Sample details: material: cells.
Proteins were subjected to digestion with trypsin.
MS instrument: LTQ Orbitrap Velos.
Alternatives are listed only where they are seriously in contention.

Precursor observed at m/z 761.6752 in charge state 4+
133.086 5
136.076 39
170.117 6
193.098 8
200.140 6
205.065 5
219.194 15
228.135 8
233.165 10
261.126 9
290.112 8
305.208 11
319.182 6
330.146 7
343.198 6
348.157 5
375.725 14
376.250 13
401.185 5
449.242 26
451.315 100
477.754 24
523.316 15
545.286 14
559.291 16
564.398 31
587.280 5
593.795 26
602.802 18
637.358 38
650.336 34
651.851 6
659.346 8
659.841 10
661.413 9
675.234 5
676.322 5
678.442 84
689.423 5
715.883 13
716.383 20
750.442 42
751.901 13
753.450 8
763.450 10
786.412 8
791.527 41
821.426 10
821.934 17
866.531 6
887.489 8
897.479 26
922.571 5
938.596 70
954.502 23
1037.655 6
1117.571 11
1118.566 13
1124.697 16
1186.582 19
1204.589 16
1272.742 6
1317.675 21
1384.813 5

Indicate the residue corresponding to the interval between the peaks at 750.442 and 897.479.
Difference 147.037, in line with methionine (M) with oxidation (residue mass 147.035).

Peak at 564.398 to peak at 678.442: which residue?
The difference is 114.044, which corresponds to asparagine (N), residue mass 114.043.

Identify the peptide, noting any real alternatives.
(itraq8)-AFNIM(ox)GYSILASALM(ox)SVFINIK(itraq8) [high]

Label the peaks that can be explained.
mz,ion
451.315,y1+
564.398,y2+
678.442,y3+
791.527,y4+
938.596,y5+
1037.655,y6+
1124.697,y7+
1384.813,y9+
376.250,b1+
523.316,b2+
637.358,b3+
750.442,b4+
897.479,b5+
954.502,b6+
1117.571,b7+
1204.589,b8+
1317.675,b9+
661.413,y3-NH3+
1186.582,b8-H2O+
200.140,NI-CO internal
205.065,M(ox)G internal
228.135,NI internal
261.126,IM(ox) internal
330.146,LM(ox)S-H2O internal
343.198,LASA internal
348.157,LM(ox)S internal
136.076,Y immonium
1118.566,b7+ iso1

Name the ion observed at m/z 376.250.
The ion observed at m/z 376.250 is b1+. It represents the first residue (A), charge 1+.